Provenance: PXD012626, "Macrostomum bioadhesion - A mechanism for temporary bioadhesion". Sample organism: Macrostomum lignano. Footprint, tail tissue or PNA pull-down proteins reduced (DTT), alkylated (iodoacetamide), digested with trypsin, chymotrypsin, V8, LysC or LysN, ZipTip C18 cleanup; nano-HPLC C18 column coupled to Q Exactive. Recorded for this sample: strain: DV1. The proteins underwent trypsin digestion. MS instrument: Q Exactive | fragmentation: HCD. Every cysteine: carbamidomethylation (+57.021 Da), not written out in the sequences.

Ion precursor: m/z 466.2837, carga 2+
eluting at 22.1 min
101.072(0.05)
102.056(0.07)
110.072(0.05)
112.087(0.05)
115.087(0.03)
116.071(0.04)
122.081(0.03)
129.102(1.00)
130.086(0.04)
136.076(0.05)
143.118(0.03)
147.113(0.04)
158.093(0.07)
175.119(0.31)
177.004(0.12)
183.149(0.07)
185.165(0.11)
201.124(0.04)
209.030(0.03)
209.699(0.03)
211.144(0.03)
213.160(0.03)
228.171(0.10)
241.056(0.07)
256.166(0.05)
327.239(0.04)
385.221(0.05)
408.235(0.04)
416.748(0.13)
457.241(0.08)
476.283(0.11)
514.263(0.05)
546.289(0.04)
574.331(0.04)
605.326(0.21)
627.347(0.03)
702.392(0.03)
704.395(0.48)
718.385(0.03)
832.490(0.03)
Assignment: VKVETSLR (confidence 99%)
Mods: none
Molecular formula: C40H74N12O13
Mass error: +3.2 ppm
Measured neutral mass: 930.553 Da
Ion assignments:
102.056	imm E
112.087	imm R-NH3
158.093	y1-NH3
175.119	y1
211.144	b2-NH3
228.171	b2
327.239	b3
408.235	y7-NH3(2+)
416.748	y7(2+)
476.283	y4
605.326	y5
704.395	y6
832.490	y7